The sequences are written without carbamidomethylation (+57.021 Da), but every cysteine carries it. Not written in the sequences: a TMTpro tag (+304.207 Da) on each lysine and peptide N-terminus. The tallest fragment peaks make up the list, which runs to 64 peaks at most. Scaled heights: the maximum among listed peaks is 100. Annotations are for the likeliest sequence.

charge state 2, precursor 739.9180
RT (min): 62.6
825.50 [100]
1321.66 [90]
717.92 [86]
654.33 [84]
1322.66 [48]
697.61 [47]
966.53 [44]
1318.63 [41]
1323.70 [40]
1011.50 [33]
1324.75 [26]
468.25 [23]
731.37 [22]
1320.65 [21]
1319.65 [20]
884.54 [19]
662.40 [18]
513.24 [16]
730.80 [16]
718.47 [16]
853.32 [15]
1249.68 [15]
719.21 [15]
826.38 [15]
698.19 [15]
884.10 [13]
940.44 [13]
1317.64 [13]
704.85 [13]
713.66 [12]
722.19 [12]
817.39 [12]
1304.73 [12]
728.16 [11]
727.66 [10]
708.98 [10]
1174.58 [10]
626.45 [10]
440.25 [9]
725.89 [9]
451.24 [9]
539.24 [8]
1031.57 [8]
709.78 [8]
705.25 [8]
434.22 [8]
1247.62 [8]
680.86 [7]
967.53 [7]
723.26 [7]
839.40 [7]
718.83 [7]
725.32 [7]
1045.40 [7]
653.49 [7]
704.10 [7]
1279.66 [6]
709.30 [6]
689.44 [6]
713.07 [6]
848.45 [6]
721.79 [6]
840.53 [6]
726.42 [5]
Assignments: {"y5": 513.24, "y6": 626.45, "y8": 825.50, "y9": 940.44, "y10": 1011.50, "b1": 468.25, "b2": 539.24, "b3": 654.33, "b4": 725.32, "b5": 853.32, "b6": 966.53, "b10": 1304.73, "b7-H2O": 1045.40, "a1": 440.25, "prec-H2O++": 730.80, "y8 13C": 826.38, "b6 13C": 967.53}
Candidate sequences: {"YADAQLPAVAR": 0.99}
Mods: only the fixed ones
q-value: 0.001
Protein match: Probable DNA 3'-5' helicase RecG (KY5_5747, A0A291QH50)
Location: 243-253
Taxon: Streptomyces formicae
Observed mass: 1477.821 Da

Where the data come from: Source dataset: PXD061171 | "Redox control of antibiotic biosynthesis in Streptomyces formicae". Sample organism: Streptomyces formicae. Experimental condition: material: whole-cell biomass; medium: SFM agar; time: 5 days growth. Protease for the digest: trypsin. The mass spectrometer used was Orbitrap Eclipse, with CID as the fragmentation method. Fragment tolerance: 0.5 m/z.